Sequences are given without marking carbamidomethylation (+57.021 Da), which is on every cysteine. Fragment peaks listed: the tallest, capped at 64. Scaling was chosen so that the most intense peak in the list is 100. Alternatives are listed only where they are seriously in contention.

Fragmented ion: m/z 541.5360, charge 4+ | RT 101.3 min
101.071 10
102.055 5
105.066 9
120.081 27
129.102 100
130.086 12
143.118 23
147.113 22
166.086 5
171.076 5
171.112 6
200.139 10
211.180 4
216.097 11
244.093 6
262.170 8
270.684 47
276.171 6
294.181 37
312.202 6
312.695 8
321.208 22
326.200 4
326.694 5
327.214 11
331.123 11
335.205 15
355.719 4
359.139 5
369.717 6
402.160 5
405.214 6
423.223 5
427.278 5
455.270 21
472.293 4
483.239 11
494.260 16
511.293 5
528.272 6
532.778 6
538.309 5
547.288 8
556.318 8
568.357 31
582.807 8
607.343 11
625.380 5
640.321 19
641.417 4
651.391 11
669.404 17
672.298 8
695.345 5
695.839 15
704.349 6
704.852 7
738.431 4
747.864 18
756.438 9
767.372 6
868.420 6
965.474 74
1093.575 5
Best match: GIRQLTSQDAKPTCLAEFK
Est. probability: 0.99
Formula: C93H155N27O30S; Precursor error: -0.2 ppm; Share of listed intensity explained: 80%; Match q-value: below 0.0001; From protein: Protein-tyrosine kinase 2-beta (PTK2B, Q14289)
Peak annotations:
101.071 10 Q immonium
102.055 5 E immonium
105.066 9 ?
120.081 27 F immonium
129.102 100 y1-H2O
130.086 12 y1-NH3
143.118 23 a2
147.113 22 y1
166.086 5 ?
171.076 5 ?
171.112 6 b2
200.139 10 int AK
211.180 4 ?
216.097 11 int SQ
244.093 6 int QD
262.170 8 ?
270.684 47 ?
276.171 6 b5-NH3++
294.181 37 y2
312.202 6 ?
312.695 8 ?
321.208 22 ?
326.200 4 b6-H2O++
326.694 5 b6-NH3++
327.214 11 b3
331.123 11 int SQD
335.205 15 b6++
355.719 4 ?
359.139 5 int PTC
369.717 6 b7-H2O++
402.160 5 int SQDA
405.214 6 y3-H2O
423.223 5 y3
427.278 5 a4
455.270 21 b4
472.293 4 ?
483.239 11 y8++
494.260 16 y4
511.293 5 ?
528.272 6 ?
532.778 6 ?
538.309 5 ?
547.288 8 y9++
556.318 8 ?
568.357 31 b5
582.807 8 y10++
607.343 11 y5
625.380 5 ?
640.321 19 y11++
641.417 4 ?
651.391 11 b6-H2O
669.404 17 b6
672.298 8 int PTCLAE
695.345 5 y12-H2O++
695.839 15 y12-NH3++
704.349 6 y12++
704.852 7 y12++ isotope
738.431 4 b7-H2O
747.864 18 y13++
756.438 9 b7
767.372 6 y6
868.420 6 y7
965.474 74 y8
1093.575 5 y9

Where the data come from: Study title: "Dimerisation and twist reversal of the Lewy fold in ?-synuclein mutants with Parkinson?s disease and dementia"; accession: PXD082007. organism=Homo sapiens. Sample details: material: brain; extract: sarkosyl-insoluble fraction; clinical group: Parkinson's disease; method: label-free LC-MS/MS, Q Exactive Plus. The proteins were cleaved with trypsin. Peptides were fragmented with HCD.